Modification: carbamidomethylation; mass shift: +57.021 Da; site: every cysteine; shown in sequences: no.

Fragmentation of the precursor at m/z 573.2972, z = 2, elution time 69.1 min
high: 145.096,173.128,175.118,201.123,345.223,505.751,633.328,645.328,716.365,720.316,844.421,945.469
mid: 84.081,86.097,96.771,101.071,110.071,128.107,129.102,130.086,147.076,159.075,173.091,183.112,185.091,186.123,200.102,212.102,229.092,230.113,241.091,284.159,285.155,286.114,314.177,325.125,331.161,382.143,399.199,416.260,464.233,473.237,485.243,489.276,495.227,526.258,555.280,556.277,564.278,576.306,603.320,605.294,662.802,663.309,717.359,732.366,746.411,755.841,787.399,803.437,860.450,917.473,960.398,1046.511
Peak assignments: 175.118: y1; 416.260: y3; 645.328: y5; 716.365: y6; 787.399: y7; 844.421: y8; 945.469: y9; 473.237: y9++; 1046.511: y10; 201.123: b2; 464.233: y9-H2O++; 183.112: b2-H2O; 284.159: b3-H2O; 173.128: a2; 200.102: int. GAA; 212.102: int. TGA-H2O; 230.113: int. TGA; 331.161: int. TTGA; 86.097: immonium L/I; 101.071: immonium Q
Leading candidate: VTTGAANDLQR, confident, 99%
Formula: C46H80N16O18; Mass error: -3.3 ppm; Explained intensity: 40%; Cleavages seen: 8 of 10; Precursor neutral mass: 1144.580 Da; Specificity: one end was not made by the enzyme

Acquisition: Protein cleavage by trypsin. Measured on Q Exactive (HCD).